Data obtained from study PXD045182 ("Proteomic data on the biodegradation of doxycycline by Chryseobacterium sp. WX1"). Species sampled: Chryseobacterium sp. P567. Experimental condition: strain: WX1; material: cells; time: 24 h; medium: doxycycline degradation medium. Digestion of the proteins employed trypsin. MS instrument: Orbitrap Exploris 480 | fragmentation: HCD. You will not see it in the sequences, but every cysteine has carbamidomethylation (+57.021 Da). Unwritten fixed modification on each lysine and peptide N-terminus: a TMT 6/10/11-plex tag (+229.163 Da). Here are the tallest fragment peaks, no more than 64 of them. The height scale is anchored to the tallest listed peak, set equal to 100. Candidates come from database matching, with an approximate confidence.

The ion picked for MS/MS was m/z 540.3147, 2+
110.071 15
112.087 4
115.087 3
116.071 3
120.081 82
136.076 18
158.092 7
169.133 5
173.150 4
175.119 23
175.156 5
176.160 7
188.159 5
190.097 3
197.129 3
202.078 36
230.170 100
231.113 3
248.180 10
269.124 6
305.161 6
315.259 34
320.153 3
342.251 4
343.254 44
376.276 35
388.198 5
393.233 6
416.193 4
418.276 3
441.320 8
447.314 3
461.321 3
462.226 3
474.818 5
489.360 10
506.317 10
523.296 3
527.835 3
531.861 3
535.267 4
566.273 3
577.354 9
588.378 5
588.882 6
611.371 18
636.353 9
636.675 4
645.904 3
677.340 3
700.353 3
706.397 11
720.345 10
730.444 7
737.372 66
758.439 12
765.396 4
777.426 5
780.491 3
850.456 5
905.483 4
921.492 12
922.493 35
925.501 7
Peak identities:
175.119 → y1 +R
737.372 → y6
343.254 → b1 +I
611.371 → b4 +PGN
758.439 → b5 +F
158.092 → y1-NH3
305.161 → y2-NH3
566.273 → y4-NH3
720.345 → y6-NH3
315.259 → a1
730.444 → a5
269.124 → int. PGN
416.193 → int. PGNF
112.087 → imm(R-NH3)
120.081 → imm(F)
230.170 → cleaved tag
Call: IPGNFFR, probability 90%
PTMs: only the fixed ones
Elemental formula: C49[13C]4H79N12[15N]O11
Monoisotopic mass: 1078.6127 Da
Precursor error: +2.0 ppm
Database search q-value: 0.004
Neutral mass: 1078.615 Da